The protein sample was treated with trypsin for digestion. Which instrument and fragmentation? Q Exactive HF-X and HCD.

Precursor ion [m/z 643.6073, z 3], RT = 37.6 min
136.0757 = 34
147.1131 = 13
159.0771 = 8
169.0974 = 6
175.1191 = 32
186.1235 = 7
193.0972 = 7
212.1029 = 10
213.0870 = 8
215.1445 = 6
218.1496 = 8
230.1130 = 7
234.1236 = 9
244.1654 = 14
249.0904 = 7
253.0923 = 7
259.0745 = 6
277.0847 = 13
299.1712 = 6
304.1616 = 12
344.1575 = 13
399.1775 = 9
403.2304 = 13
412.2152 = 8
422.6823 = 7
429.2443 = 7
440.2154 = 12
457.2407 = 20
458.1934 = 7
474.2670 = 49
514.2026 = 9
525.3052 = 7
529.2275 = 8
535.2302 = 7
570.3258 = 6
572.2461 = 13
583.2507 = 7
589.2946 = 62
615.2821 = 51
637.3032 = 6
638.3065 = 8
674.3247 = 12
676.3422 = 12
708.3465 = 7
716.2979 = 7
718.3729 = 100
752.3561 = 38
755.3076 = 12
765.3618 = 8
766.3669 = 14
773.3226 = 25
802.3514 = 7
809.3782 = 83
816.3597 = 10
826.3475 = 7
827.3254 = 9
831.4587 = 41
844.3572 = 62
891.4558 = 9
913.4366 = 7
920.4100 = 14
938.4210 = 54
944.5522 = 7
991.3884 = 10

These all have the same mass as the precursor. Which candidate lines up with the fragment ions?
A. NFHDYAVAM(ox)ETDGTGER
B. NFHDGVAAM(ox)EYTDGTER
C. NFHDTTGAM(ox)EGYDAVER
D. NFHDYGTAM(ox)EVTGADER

C: NFHDTTGAM(ox)EGYDAVER.

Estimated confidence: 99%
Assignments:
y1: 175.1191
y2: 304.1616
y3: 403.2304
y4: 474.2670
y5: 589.2946
y6: 752.3561
y7: 809.3782
y8: 938.4210
b3: 399.1775
b4: 514.2026
b6: 716.2979
b7: 773.3226
b8: 844.3572
b8^2: 422.6823
b9: 991.3884
y4-17: 457.2407
y8-18: 920.4100
b4-17^2: 249.0904
b7-18: 755.3076
b8-18: 826.3475
b8-17: 827.3254
a2: 234.1236
a8: 816.3597
internal-TG: 159.0771
internal-TGA-18: 212.1029
internal-TGA: 230.1130
internal-HD: 253.0923
internal-M(ox)E-18: 259.0745
internal-M(ox)E: 277.0847
Y immonium: 136.0757